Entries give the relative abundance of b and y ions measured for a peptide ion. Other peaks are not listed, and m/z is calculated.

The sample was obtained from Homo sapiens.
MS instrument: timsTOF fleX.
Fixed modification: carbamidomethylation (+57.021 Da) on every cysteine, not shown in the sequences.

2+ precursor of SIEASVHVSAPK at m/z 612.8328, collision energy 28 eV
402.235	49 y4+
501.303	94 y5+
638.362	100 y6+
724.362	63 b7+
737.430	57 y7+
823.431	51 b8+
824.462	64 y8+
895.500	53 y9+
981.500	54 b10+
1024.542	92 y10+

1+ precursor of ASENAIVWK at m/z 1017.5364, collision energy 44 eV
333.192	100 y2+
432.261	62 y3+
473.199	67 b5+
586.283	55 b6+
685.352	48 b7+
730.425	64 y6+
871.431	60 b8+

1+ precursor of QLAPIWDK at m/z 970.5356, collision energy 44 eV
410.240	69 b4+
448.219	77 y3+
523.324	29 b5+
658.356	100 y5+
709.403	71 b6+
729.393	89 y6+
824.430	18 b7+
842.477	50 y7+

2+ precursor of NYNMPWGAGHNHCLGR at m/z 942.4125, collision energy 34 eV
278.114	45 b2+
620.250	51 b5+
642.314	52 y5+
950.437	45 y8+
1021.474	100 y9+
1078.496	8 y10+

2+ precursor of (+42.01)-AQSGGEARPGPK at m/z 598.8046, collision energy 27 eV
242.114	60 b2+
244.166	77 y2+
398.240	84 y4+
443.188	38 b5+
625.378	58 y6+
754.421	54 y7+
811.442	56 y8+
868.464	100 y9+
953.444	47 b10+
955.496	41 y10+

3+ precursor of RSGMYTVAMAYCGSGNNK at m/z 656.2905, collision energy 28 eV
261.156	26 y2+
368.656	52 y7++
398.195	87 b7++
432.202	19 b4+
432.220	52 y4+
433.713	76 b8++
450.187	37 y8++
485.706	67 y9++
534.752	94 b10++
551.226	41 y10++
576.274	88 y6+
595.266	38 b5+
616.284	77 b11++
696.299	51 b12++
696.313	28 b6+
724.810	36 b13++
736.304	90 y7+
795.382	34 b7+
866.419	38 b8+
899.368	100 y8+
910.879	14 b17++
970.405	33 y9+
997.459	45 b9+
1068.496	76 b10+
1101.445	7 y10+
1231.560	52 b11+